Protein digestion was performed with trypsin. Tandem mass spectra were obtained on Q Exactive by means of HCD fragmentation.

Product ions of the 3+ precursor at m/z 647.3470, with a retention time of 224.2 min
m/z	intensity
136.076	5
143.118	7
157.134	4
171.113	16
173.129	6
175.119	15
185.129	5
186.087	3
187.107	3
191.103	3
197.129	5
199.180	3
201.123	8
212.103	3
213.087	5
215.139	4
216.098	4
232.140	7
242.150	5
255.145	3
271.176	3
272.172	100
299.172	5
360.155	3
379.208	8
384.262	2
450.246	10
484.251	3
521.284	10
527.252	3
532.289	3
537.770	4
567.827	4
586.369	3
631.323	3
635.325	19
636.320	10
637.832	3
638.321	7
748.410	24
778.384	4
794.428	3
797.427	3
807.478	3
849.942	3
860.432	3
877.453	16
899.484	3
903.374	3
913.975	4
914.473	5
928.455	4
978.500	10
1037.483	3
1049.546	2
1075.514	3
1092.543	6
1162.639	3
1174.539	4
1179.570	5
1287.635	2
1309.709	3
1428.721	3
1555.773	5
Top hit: LGAGLQILHC[+57.0215]VFFPDPR (confidence 0.99)
Calculated monoisotopic mass: 1939.0138 Da; Precursor error: +2.8 ppm; Share of listed intensity explained: 51%; Cleavages seen: 13 of 16
Fragment ions:
- 143.118: a2
- 171.113: b2
- 175.119: y1
- 186.087: GAG internal
- 213.087: PD internal
- 242.150: b3
- 255.145: y2-NH3
- 271.176: a4
- 272.172: y2
- 299.172: b4
- 360.155: FPD internal
- 484.251: y4
- 532.289: b10++
- 631.323: y5
- 778.384: y6
- 849.942: y14++
- 860.432: y7-NH3
- 877.453: y7
- 913.975: y16++
- 914.473: y16++ M+1
- 1037.483: y8
- 1162.639: b11
- 1174.539: y9
- 1287.635: y10
- 1309.709: b12